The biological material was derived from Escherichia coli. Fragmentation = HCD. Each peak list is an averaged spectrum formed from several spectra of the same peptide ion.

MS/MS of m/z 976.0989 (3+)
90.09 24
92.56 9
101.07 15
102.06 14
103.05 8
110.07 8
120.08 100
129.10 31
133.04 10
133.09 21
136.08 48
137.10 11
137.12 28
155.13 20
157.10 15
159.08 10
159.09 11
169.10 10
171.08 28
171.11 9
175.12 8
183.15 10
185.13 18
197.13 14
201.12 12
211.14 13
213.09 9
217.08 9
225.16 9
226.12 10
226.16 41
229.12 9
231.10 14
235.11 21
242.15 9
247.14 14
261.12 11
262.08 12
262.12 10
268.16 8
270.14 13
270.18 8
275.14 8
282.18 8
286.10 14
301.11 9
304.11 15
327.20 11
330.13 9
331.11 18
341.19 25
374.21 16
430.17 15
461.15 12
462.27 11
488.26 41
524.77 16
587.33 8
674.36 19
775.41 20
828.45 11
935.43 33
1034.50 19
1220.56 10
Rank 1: GVLGYTEDDVVSTDF[Deamidated]NGEVC[Carbamidomethyl]TSVFDAK[Deamidated] [toss-up]
Annotated peaks: immonium E (102.06) | y2 2+ (110.07) | immonium F (120.08) | a2 (129.10) | immonium C(cam) (133.04) | immonium Y (136.08) | b2 (157.10) | y3-NH3 2+ (159.08) | y2-H2O (201.12) | b3 (270.18) | internal STD-H2O (286.10) | internal NGE (301.11) | internal STD (304.11) | b4 (327.20) | internal DDV (330.13) | internal TEDD (461.15)